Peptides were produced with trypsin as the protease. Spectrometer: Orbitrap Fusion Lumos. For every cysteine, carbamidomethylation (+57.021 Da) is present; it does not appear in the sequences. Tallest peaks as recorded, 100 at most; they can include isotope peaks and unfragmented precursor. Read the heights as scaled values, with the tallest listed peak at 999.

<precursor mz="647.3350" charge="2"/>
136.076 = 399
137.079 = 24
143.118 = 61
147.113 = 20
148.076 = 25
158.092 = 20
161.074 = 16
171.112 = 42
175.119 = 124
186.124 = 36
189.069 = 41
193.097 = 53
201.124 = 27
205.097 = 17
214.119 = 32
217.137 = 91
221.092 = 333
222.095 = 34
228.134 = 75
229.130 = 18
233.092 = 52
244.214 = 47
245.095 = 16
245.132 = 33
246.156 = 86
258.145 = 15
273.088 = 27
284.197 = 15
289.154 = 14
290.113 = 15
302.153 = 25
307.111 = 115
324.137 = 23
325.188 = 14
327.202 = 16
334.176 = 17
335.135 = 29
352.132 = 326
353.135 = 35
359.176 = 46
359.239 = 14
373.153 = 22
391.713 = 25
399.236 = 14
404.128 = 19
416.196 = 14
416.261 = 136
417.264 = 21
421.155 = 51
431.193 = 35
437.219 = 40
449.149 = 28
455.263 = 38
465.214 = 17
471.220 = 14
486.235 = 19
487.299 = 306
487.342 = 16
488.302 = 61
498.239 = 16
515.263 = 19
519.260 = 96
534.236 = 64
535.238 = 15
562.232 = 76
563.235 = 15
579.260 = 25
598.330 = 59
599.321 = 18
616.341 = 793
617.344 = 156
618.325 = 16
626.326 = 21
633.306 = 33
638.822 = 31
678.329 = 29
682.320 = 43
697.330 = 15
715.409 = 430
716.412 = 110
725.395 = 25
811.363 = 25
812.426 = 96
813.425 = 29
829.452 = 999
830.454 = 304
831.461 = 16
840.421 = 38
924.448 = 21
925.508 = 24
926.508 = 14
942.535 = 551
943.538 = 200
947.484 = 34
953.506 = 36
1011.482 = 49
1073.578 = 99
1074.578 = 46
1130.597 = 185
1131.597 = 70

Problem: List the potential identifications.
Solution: YGMLNVEAGIAR (confidence 99%)

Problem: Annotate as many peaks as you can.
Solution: 829.452 (y8), 616.341 (y6), 942.535 (y9), 715.409 (y7), 136.076 (imm(Y)), 221.092 (b2), 352.132 (b3), 487.299 (y5), 830.454 (y8+i), 943.538 (y9+i), 1130.597 (y11), 617.344 (y6+i), 416.261 (y4), 175.119 (y1), 716.412 (y7+i), 1073.578 (y10), 812.426 (y8-NH3), 217.137 (internal ML-CO), 246.156 (y2), 562.232 (b5-NH3), 228.134 (internal LN), 1131.597 (y11+i), 488.302 (y5+i), 598.330 (y6-H2O), 193.097 (a2), 359.176 (internal MLN), 1074.578 (y10+i), 189.069 (internal GM), 437.219 (a4), 186.124 (internal NV-CO), 353.135 (b3+i), 222.095 (b2+i), 245.132 (internal ML), 214.119 (internal NV), 638.822 (p-NH3²⁺), 813.425 (y8-NH3+i), 678.329 (b6), 302.153 (internal GML), 579.260 (b5), 925.508 (y9-NH3), 137.079 (imm(Y)+i), 324.137 (a3), 417.264 (y4+i), 158.092 (y1-NH3), 229.130 (y2-NH3), 465.214 (b4), 161.074 (internal GM-CO), 327.202 (internal LNV), 831.461 (y8+2i), 563.235 (b5-NH3+i), 416.196 (internal GMLN), 926.508 (y9-NH3+i), 399.236 (y4-NH3), 359.239 (y3)
Likely co-fragmented peptide: GILSLEYPM(+15.99)QK [z=2] - 147.113 (y1), 171.112 (b2), 284.197 (b3), 519.260 (y4), 682.320 (y5), 811.363 (y6), 924.448 (y7), 1011.482 (y8)